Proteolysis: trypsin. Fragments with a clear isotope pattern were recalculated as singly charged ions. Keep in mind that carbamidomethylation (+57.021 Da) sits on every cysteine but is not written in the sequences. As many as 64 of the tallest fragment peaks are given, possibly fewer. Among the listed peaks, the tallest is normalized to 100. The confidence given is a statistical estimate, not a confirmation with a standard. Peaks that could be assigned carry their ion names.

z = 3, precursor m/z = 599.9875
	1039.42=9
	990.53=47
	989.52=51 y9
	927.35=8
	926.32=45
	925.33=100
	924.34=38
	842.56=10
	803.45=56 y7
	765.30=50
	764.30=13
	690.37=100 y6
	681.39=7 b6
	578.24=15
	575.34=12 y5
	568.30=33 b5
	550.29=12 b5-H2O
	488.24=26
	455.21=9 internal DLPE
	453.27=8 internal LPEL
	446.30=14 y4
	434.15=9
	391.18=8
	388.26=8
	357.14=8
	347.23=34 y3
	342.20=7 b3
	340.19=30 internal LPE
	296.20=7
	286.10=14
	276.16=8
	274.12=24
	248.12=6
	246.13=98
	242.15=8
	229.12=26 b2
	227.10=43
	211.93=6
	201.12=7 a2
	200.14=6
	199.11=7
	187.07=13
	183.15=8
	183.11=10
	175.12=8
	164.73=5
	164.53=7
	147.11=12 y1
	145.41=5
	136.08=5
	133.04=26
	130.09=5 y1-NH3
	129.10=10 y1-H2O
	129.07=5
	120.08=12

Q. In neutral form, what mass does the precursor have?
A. Applying (m/z − 1.00728) × 3 yields 1796.941 Da.

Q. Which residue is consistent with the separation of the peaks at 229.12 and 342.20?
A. The step is 113.08; leucine or isoleucine (L/I) has residue mass 113.08 and matches it.

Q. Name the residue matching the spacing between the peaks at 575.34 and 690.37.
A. The residue mass of aspartate (D) is 115.03, which matches the gap of 115.03.

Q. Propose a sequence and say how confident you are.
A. LDLPELQGEIDEVSIK
Reliability: confident, 99%

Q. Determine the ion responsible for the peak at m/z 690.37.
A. The signal at m/z 690.37 corresponds to y6, namely the last 6 residues (DEVSIK), charge 1+.

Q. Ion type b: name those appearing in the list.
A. b2, b3, b5 and b6.

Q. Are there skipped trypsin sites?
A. None present.

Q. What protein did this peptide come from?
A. Inosine triphosphate pyrophosphatase (SFRICE_018209, A0A2H1W6E3, Spodoptera frugiperda), residues 36 to 51 (not unique: other genes encoding it, 2).